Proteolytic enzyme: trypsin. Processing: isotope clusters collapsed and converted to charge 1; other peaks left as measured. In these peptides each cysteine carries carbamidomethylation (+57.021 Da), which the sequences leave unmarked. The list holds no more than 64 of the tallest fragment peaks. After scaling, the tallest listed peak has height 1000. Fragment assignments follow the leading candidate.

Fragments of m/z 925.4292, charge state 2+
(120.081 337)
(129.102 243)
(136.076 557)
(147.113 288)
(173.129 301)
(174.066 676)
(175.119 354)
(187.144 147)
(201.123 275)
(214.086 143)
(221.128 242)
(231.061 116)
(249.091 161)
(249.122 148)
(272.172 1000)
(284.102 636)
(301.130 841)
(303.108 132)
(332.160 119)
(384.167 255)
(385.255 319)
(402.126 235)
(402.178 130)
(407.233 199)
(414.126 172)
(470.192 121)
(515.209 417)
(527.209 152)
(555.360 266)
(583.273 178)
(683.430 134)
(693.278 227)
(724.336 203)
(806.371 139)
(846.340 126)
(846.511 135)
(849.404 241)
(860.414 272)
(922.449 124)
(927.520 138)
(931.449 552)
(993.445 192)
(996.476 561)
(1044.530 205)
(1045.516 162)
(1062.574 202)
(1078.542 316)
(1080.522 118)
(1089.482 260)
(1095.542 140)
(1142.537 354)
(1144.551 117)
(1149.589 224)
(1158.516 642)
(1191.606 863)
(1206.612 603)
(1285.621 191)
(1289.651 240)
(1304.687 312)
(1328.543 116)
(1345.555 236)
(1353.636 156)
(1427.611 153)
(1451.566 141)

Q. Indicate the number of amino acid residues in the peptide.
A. Length: 16 residues.

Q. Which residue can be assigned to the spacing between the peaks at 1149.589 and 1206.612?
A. Difference 57.023, in line with glycine (G) (residue mass 57.021).

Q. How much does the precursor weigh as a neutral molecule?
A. In daltons, 1848.844, from (m/z − 1.00728) × 2.

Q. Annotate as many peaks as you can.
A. y1 +R = 175.119, y2 +P = 272.172, y3 +I = 385.255, y5 +GL = 555.360, y10 = 1149.589, y11 +G = 1206.612, y12 +M(ox) = 1353.636, b2 +TF = 249.122, y12-CH4SO = 1289.651, b3-H2O = 332.160, a2 = 221.128, imm. F = 120.081, imm. Y = 136.076

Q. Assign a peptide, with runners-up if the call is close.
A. TFTM(ox)M(ox)GSSEYQGLIPR
ID confidence: very high, 99%